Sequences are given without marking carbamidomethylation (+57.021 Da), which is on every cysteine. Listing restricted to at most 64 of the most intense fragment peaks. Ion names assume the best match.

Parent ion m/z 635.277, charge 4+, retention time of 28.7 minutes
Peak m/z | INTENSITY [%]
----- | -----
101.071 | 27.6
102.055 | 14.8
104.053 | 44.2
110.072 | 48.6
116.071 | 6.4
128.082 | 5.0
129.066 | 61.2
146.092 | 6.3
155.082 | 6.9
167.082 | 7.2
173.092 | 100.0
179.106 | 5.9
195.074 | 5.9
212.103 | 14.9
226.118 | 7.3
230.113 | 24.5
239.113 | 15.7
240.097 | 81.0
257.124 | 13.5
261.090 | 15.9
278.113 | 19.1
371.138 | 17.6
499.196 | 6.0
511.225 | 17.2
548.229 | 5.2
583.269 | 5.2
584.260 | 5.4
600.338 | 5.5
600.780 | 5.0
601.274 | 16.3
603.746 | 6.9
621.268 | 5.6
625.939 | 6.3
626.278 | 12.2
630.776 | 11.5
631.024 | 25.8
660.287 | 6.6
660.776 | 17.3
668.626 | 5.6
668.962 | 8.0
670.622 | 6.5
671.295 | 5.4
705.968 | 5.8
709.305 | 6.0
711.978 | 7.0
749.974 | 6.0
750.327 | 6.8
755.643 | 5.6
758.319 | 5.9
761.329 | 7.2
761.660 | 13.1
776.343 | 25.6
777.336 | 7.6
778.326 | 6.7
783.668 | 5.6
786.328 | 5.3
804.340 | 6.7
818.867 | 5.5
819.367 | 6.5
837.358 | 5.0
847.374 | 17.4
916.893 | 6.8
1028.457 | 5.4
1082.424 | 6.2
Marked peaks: 101.071 is a1, 102.055 is imm. E, 104.053 is imm. M, 110.072 is imm. H, 155.082 is y2-18, 173.092 is y2, 212.103 is y3-18, 226.118 is int PQ, 230.113 is y3, 239.113 is b2-18, 240.097 is b2-17, 257.124 is b2, 261.090 is int ME, 371.138 is b3-17, 499.196 is b4-18, 511.225 is y6, 600.780 is y12(2+), 603.746 is b10-18(2+), 621.268 is y7-18, 630.776 is p-18(4+), 631.024 is p-17(4+), 660.776 is b11-18(2+), 761.329 is y21(3+), 761.660 is y21(3+) 13C, 776.343 is y8, 818.867 is y16(2+), 819.367 is y16(2+) 13C, 837.358 is b14-18(2+), 847.374 is y9
Peptide matches: {"QQMEQ(+0.98)QQHGQNPQQAHQHSGGPG": "very low, 20%", "QQMEQQ(+0.98)QHGQNPQQAHQHSGGPG": "very low, 20%", "QQMEQQQ(+0.98)HGQNPQQAHQHSGGPG": "very low, 15%", "QQMEQQQHGQN(+0.98)PQQAHQHSGGPG": "very low, 10%", "something unlisted": "very low, 35%"}
Precursor neutral mass: 2537.079 Da

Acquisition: organism=Homo sapiens. Conditions of this sample: material: cultured cells; method: SILAC triplex (light, medium, heavy), Q Exactive HCD DDA; mixed cell types: embryonic stem cells, embryonic stem cell-derived MSC, bone marrow-derived MSC; extract: nuclear protein fraction; fraction: 7. Fragmented using HCD.